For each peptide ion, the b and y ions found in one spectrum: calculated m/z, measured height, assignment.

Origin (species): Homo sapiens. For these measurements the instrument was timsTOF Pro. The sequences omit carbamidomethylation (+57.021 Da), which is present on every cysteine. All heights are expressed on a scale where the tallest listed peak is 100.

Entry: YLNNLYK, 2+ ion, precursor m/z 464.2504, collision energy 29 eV
277.155|53 [b2]
310.176|100 [y2]
391.198|51 [b3]
423.260|38 [y3]
505.241|29 [b4]
651.346|97 [y5]
764.430|91 [y6]

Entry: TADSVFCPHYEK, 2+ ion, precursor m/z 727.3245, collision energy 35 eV
288.119|98 [b3]
375.151|100 [b4]
474.219|99 [b5]
576.278|55 [y4]
673.330|56 [y5]
833.361|68 [y6]
980.429|56 [y7]
1166.530|57 [y9]
1281.557|83 [y10]

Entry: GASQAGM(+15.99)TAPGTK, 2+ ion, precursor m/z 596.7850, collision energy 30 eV
402.235|43 [y4]
415.194|28 [b5]
473.272|28 [y5]
574.320|20 [y6]
619.250|43 [b7]
721.355|38 [y7]
778.376|42 [y8]
791.335|17 [b9]
849.413|100 [y9]
977.472|45 [y10]

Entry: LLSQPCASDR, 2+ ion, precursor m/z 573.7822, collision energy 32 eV
227.175|23 [b2]
377.178|30 [y3]
442.266|58 [b4]
448.215|4 [y4]
608.246|11 [y5]
705.298|100 [y6]
770.387|19 [b7]
833.357|36 [y7]
920.389|67 [y8]
972.445|18 [b9]

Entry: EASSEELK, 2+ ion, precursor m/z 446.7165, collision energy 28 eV
260.197|100 [y2]
389.239|42 [y3]
518.282|61 [y4]
605.314|35 [y5]
692.346|30 [y6]
763.383|31 [y7]

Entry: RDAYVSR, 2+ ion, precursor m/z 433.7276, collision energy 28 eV
272.135|56 [b2]
343.172|100 [b3]
361.219|91 [y3]
506.236|69 [b4]
524.283|68 [y4]
595.320|96 [y5]
605.304|49 [b5]
692.336|88 [b6]
710.347|46 [y6]

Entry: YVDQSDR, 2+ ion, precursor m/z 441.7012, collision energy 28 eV
377.178|24 [y3]
505.237|42 [y4]
506.225|14 [b4]
620.263|100 [y5]
719.332|50 [y6]

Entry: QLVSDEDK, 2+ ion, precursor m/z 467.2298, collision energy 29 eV
262.140|57 [y2]
391.182|50 [y3]
506.209|53 [y4]
593.241|100 [y5]
692.310|66 [y6]
787.347|44 [b7]
805.394|60 [y7]

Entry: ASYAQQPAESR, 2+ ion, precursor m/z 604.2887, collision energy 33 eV
462.231|41 [y4]
521.235|47 [b5]
559.283|100 [y5]
649.294|63 [b6]
687.342|69 [y6]
815.401|84 [y7]
886.438|49 [y8]

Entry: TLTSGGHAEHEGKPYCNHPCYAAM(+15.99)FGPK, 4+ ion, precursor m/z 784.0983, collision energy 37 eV
301.187|63 [y3]
448.255|41 [y4]
530.733|39 [y9(2+)]
579.260|47 [y10(2+)]
589.265|67 [b12(2+)]
653.313|41 [b13(2+)]
737.365|37 [y7]
784.826|100 [y13(2+)]
854.400|22 [b9]
900.428|32 [y8]
914.884|50 [y15(2+)]
920.408|34 [b17(2+)]
991.459|28 [b10]
1007.442|37 [y17(2+)]
1060.459|12 [y9]
1157.512|44 [y10]
1205.014|33 [y20(2+)]

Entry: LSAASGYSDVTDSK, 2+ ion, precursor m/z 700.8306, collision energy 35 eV
349.172|53 [y3]
430.230|56 [b5]
450.219|56 [y4]
487.251|67 [b6]
549.288|85 [y5]
650.314|53 [b7]
664.315|74 [y6]
751.347|100 [y7]
914.410|38 [y8]
951.442|33 [b10]
971.432|70 [y9]
1058.464|50 [y10]
1129.501|86 [y11]
1200.538|44 [y12]
1287.570|85 [y13]

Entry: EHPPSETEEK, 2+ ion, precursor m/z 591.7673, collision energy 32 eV
267.109|56 [b2]
506.246|32 [y4]
819.373|35 [y7]
907.379|88 [b8]
916.426|100 [y8]

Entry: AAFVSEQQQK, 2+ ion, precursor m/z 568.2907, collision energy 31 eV
290.150|64 [b3]
476.250|19 [b5]
531.289|100 [y4]
660.331|28 [y5]
747.363|75 [y6]
846.432|69 [y7]
993.500|43 [y8]
1064.537|37 [y9]